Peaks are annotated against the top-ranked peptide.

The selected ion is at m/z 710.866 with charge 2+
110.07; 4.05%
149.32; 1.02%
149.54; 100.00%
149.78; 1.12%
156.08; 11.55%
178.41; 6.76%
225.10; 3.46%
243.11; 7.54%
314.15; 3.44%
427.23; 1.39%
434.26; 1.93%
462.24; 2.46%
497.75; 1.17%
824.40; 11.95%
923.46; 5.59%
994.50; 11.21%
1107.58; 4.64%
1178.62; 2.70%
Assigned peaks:
156.08,y1 +H
243.11,y2 +S
314.15,y3 +A
427.23,y4 +L
434.26,b1 +[+304.2071]-E
824.40,b5
923.46,b6 +V
994.50,b7 +A
1107.58,b8 +L
1178.62,b9 +A
225.10,y2-H2O
110.07,immonium H
Candidate: [+304.2071]-ETSSDVALASH, secure, 99%
PTMs: a TMTpro tag on the N-terminus; Elemental formula: C53[13C]7H98N14[15N]2O23; Calculated mass: 1419.7166 Da; Share of listed intensity explained: 38%; Backbone bonds with an ion: 7 of 10; Source protein: DNA fragmentation factor subunit alpha (DFFA, O00273); Location: 230-240; Order taken from the database: T2-D5

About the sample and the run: Taxonomy: Homo sapiens. Cleavage enzyme: trypsin. Measured on Orbitrap Fusion Lumos (HCD).